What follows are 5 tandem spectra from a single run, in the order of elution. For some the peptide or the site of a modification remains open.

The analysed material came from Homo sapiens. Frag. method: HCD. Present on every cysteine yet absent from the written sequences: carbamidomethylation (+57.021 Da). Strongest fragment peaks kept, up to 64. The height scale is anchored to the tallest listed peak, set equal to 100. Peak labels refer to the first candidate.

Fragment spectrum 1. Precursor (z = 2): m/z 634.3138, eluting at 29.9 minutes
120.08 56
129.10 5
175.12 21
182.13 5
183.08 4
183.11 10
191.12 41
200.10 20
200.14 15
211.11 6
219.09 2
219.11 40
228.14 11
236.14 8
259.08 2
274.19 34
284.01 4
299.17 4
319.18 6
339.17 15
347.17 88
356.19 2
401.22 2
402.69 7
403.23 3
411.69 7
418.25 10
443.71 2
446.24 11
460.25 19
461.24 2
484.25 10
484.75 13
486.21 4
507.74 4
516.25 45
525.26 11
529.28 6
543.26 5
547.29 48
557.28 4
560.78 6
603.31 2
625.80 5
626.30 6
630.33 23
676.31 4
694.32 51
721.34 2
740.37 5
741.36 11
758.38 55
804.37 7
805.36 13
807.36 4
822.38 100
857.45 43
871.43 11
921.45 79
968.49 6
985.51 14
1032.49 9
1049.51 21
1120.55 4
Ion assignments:
  175.12 y1
  274.19 y2
  403.23 y3
  460.25 y4
  547.29 y5
  694.32 y6
  822.38 y7
  411.69 y7^2+
  921.45 y8
  1049.51 y9
  525.26 y9^2+
  1120.55 y10
  560.78 y10^2+
  219.11 b2
  347.17 b3
  446.24 b4
  721.34 b6
  529.28 y5-H2O
  630.33 y6-CH4SO
  676.31 y6-H2O
  758.38 y7-CH4SO
  804.37 y7-H2O
  805.36 y7-NH3
  402.69 y7-H2O^2+
  857.45 y8-CH4SO
  985.51 y9-CH4SO
  1032.49 y9-NH3
  516.25 y9-H2O^2+
  191.12 a2
  319.18 a3
  418.25 a4
  625.80 precursor-NH3^2+
  200.10 int. AQ
  200.14 int. QV-CO
  228.14 int. QV
  299.17 int. AQV
  356.19 int. QVQ
  120.08 immonium F
  626.30 precursor-NH3^2+ iso1
Interpretation: FAQVQM(ox)SGEVR
Confidence: confident
Other candidates: none close
Calculated monoisotopic mass: 1266.6027 Da | Share of listed intensity explained: 87% | Observed mass: 1266.613 Da

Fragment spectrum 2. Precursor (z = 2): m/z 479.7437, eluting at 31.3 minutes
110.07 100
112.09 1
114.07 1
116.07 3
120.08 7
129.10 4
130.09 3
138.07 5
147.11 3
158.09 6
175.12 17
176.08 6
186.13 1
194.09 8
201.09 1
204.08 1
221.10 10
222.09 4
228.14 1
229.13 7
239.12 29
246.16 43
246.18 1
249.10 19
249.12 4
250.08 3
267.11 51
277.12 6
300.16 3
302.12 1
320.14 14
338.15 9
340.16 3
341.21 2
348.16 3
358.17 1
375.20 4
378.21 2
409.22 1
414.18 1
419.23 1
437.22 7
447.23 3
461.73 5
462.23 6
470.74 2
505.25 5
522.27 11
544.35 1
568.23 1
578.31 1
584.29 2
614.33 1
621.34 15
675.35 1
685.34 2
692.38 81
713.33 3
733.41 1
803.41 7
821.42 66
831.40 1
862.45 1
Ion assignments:
  175.12 y1
  246.16 y2
  375.20 y3
  522.27 y4
  621.34 y5
  692.38 y6
  821.42 y7
  267.11 b2
  338.15 b3
  437.22 b4
  584.29 b5
  713.33 b6
  158.09 y1-NH3
  229.13 y2-NH3
  358.17 y3-NH3
  505.25 y4-NH3
  675.35 y6-NH3
  803.41 y7-H2O
  249.10 b2-H2O
  320.14 b3-H2O
  239.12 a2
  409.22 a4
  685.34 a6
  470.74 precursor-H2O^2+
  201.09 int. EA
  249.12 int. FE-CO
  277.12 int. FE
  300.16 int. EAV
  348.16 int. FEA
  447.23 int. EAVF
  110.07 immonium H
  112.09 immonium R-NH3
  120.08 immonium F
Interpretation: HEAVFEAR
Confidence: confident
Other candidates: none close
Calculated monoisotopic mass: 957.4668 Da | Share of listed intensity explained: 86% | Observed mass: 957.473 Da

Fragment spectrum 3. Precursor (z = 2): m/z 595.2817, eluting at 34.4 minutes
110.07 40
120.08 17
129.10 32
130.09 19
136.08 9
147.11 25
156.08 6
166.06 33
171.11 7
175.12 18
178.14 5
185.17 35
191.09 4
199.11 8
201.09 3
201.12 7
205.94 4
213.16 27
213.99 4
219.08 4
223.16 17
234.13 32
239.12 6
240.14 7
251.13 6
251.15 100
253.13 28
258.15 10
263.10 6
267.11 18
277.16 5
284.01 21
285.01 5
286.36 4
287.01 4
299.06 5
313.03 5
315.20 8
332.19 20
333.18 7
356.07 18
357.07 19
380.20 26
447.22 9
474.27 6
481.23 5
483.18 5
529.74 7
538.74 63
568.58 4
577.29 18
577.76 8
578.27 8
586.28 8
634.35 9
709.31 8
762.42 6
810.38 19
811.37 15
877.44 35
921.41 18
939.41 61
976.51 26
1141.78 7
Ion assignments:
  147.11 y1
  332.19 y3
  447.22 y4
  709.31 y6
  810.38 y7
  939.41 y8
  538.74 y9^2+
  251.15 b2
  380.20 b3
  129.10 y1-H2O
  130.09 y1-NH3
  258.15 y2-NH3
  921.41 y8-H2O
  529.74 y9-H2O^2+
  578.27 b5-H2O
  223.16 a2
  586.28 precursor-H2O^2+
  239.12 int. HE-CO
  263.10 int. DF
  267.11 int. HE
  483.18 int. HETD
  110.07 immonium H
  120.08 immonium F
Interpretation: LHETDFN(deam)GQK
Confidence: leaning
Other candidates: LHETDFNGQ(deam)K (doubtful)
Localization is not certain.
Observed mass: 1188.549 Da

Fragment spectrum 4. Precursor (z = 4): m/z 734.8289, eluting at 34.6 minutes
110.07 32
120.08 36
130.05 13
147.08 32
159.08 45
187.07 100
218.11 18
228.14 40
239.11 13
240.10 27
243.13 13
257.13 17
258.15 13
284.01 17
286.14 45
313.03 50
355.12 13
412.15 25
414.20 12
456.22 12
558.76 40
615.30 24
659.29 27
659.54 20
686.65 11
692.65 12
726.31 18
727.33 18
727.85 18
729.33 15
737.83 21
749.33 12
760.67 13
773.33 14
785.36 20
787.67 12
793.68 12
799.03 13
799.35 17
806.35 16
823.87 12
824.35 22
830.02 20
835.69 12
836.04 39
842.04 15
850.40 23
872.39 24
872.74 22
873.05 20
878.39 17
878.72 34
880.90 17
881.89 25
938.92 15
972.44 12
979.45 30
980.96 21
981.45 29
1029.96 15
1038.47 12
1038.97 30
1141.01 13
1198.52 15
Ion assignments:
  147.08 y1
  218.11 y2
  456.22 y4
  785.36 y8
  737.83 y14^2+
  823.87 y16^2+
  880.90 y17^2+
  980.96 y19^2+
  1038.47 y20^2+
  692.65 y20^3+
  760.67 y22^3+
  187.07 b2
  286.14 b3
  414.20 b4
  130.05 y1-NH3
  972.44 y19-NH3^2+
  1029.96 y20-NH3^2+
  159.08 a2
  258.15 a3
  110.07 immonium H
  120.08 immonium F
  981.45 y19^2+ iso1
Interpretation: DAVQQDGFN(deam)SLNTAHATENHGTGNHTAQ
Confidence: fairly confident
Other candidates: DAVQQDGFNSLN(deam)TAHATENHGTGNHTAQ (doubtful)
Localization is not certain.
Calculated monoisotopic mass: 2935.2717 Da | Share of listed intensity explained: 38% | Observed mass: 2935.286 Da

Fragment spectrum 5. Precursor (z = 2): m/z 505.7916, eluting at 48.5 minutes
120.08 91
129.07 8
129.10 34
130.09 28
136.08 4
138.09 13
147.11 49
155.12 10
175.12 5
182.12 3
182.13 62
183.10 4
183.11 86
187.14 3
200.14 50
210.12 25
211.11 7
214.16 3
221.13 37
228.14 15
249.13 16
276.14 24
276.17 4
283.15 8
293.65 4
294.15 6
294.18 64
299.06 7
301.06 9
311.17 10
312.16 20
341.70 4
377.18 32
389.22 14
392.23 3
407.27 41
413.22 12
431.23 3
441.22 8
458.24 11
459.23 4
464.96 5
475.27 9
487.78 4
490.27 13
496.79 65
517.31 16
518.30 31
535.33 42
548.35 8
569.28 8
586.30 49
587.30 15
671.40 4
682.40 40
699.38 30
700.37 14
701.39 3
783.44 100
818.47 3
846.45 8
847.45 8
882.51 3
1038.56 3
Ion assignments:
  147.11 y1
  294.18 y2
  407.27 y3
  535.33 y4
  682.40 y5
  341.70 y5^2+
  783.44 y6
  392.23 y6^2+
  882.51 y7
  228.14 b2
  129.10 y1-H2O
  130.09 y1-NH3
  276.17 y2-H2O
  517.31 y4-H2O
  518.30 y4-NH3
  210.12 b2-H2O
  211.11 b2-NH3
  311.17 b3-H2O
  312.16 b3-NH3
  458.24 b4-H2O
  459.23 b4-NH3
  586.30 b5-H2O
  699.38 b6-H2O
  700.37 b6-NH3
  846.45 b7-H2O
  200.14 a2
  496.79 precursor-H2O^2+
  221.13 int. TF-CO
  249.13 int. TF
  276.14 int. FQ
  377.18 int. TFQ
  389.22 int. FQL
  490.27 int. TFQL
  120.08 immonium F
  847.45 b7-H2O iso1
Interpretation: QVTFQLFK
Confidence: confident
Other candidates: none close
Calculated monoisotopic mass: 1009.5597 Da | Share of listed intensity explained: 76% | Observed mass: 1009.569 Da